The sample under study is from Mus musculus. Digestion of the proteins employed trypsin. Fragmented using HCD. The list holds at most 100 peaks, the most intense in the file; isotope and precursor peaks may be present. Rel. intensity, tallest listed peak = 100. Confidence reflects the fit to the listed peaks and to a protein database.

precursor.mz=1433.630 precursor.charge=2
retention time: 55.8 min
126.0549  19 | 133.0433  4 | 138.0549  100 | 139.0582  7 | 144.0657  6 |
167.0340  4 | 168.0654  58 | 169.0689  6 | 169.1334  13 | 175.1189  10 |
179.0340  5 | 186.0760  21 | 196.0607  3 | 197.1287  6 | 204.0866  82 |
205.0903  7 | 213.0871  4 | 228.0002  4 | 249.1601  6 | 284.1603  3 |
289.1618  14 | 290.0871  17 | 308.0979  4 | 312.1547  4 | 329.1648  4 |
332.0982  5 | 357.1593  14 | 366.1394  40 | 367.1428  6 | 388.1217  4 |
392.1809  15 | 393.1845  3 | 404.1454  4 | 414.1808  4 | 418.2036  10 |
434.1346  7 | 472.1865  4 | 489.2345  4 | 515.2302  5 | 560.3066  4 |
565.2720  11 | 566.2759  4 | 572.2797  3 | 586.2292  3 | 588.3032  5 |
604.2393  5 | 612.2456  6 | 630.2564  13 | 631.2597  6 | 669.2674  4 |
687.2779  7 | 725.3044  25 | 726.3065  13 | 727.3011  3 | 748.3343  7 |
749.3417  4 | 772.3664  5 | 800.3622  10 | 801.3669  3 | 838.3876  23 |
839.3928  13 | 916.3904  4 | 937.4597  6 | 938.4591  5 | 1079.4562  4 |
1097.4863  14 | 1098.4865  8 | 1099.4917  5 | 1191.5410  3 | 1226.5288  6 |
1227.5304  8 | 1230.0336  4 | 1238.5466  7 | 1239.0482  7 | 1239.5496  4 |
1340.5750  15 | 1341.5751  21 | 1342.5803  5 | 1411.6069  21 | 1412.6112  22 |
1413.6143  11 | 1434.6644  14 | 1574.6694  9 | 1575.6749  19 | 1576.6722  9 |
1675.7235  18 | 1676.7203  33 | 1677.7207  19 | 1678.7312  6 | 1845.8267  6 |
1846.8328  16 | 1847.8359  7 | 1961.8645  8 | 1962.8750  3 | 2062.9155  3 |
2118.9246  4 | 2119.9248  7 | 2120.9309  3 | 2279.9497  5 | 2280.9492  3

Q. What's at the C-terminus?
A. Residue: arginine (R).

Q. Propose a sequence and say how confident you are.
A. IYDPVC[+57.0215]GTDGITYANEC[+57.0215]VLC[+57.0215]FENR
Estimated probability: 99%
Competing matches: -

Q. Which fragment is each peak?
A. {"133.04": "imm. C(cam)", "175.12": "y1+", "249.16": "a2+", "289.16": "y2+", "312.15": "internal DPV", "357.16": "internal PVC[+57.0215]", "392.18": "b3+", "393.18": "b3+ isotope", "414.18": "internal PVC[+57.0215]G", "418.20": "y3+", "434.13": "internal C[+57.0215]GTD", "472.19": "internal DPVC[+57.0215]", "489.23": "b4+", "515.23": "internal PVC[+57.0215]GT", "560.31": "a5+", "565.27": "y4+", "566.28": "y4+ isotope", "588.30": "b5+", "630.26": "internal PVC[+57.0215]GTD", "631.26": "internal PVC[+57.0215]GTD isotope", "725.30": "y5+", "726.31": "y5+ isotope", "748.33": "b6+", "749.34": "b6+ isotope", "838.39": "y6+", "839.39": "y6+ isotope", "937.46": "y7+", "938.46": "y7+ isotope", "1097.49": "y8+", "1098.49": "y8+ isotope", "1099.49": "y8+ 2nd isotope", "1191.54": "b11+", "1226.53": "y9+", "1227.53": "y9+ isotope", "1340.58": "y10+", "1341.58": "y10+ isotope", "1342.58": "y10+ 2nd isotope", "1411.61": "y11+", "1412.61": "y11+ isotope", "1413.61": "y11+ 2nd isotope", "1574.67": "y12+", "1675.72": "y13+", "1676.72": "y13+ isotope", "1677.72": "y13+ 2nd isotope", "1678.73": "y13+ 3rd isotope", "1845.83": "y15+", "2118.92": "y18+", "2119.92": "y18+ isotope", "2120.93": "y18+ 2nd isotope"}

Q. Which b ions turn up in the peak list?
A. b3, b4, b5, b6 and b11.

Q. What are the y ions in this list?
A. y1, y2, y3, y4, y5, y6, y7, y8, y9, y10, y11, y12, y13, y15 and y18.

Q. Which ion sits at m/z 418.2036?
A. The signal at m/z 418.2036 is annotated y3+: the last 3 residues (ENR), charge 1+.